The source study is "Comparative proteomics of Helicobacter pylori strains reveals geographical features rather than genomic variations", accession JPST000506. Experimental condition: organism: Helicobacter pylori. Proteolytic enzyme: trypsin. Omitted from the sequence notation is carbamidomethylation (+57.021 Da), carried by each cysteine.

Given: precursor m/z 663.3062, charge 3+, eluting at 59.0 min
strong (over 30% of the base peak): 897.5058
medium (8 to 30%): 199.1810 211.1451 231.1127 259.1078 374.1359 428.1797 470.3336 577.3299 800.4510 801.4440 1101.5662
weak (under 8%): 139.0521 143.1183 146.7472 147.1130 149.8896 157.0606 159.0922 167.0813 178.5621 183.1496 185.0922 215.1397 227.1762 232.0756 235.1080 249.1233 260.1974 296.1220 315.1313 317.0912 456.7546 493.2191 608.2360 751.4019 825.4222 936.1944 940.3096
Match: EFDFSSCAFPSENPLLK
Match probability: 0.90
Lower-ranked matches: none close
Formula: C90H130N20O29S; Share of listed intensity explained: 66%; Bonds covered: 5 of 16; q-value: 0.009; From protein: DNA polymerase I (polA, A0AB37UZS3); Residues: 257-273; Species: Helicobacter pylori; Neutral mass: 1986.897 Da; Order not fixed by the main ion series: E1-F9, S11-N13, P14-L15
Fragment ions:
* 897.51 = y8
* 199.18 = int. LL-CO
* 470.33 = y4
* 374.14 = b3-H2O
* 428.18 = int. PSEN
* 800.45 = y7
* 259.11 = b2-H2O
* 211.15 = int. PL
* 147.11 = y1
* 260.20 = y2
* 227.18 = int. LL
* 608.24 = b5-H2O
* 185.09 = int. PS
* 183.15 = int. PL-CO
* 235.11 = int. FS
* 167.08 = int. PS-H2O
* 232.08 = int. CA
* 249.12 = a2